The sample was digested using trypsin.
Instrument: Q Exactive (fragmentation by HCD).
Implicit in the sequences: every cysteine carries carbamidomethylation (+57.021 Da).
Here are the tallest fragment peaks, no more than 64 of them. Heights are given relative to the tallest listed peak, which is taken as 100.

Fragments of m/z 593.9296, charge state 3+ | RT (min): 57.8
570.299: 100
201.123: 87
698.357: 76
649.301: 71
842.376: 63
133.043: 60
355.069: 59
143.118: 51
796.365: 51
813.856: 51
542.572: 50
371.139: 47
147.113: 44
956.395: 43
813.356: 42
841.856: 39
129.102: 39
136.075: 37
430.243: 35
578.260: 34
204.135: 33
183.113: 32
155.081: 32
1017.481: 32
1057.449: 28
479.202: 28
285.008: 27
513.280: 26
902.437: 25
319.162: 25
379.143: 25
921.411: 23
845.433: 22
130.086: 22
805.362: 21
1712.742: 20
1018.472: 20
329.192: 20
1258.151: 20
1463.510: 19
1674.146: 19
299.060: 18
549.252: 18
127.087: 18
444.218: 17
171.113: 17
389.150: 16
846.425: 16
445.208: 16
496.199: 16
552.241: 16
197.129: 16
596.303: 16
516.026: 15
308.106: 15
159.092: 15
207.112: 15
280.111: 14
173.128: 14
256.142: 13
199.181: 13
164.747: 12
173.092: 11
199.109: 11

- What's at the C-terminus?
  K = lysine.

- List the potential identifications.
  {"PGPEDNLHDQCSPWK": "high, 99%"}

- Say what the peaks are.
  147.113: y1
430.243: y3
805.362: y6
1057.449: y8
813.356: y13²⁺
542.572: y13³⁺
841.856: y14²⁺
155.081: b2
496.199: b5
552.241: b10²⁺
129.102: y1-H2O
130.086: y1-NH3
207.112: y3-NH3²⁺
842.376: b8-H2O
479.202: b9-H2O²⁺
127.087: a2
133.043: immonium C(cam)
159.092: immonium W
813.856: y13²⁺ 13C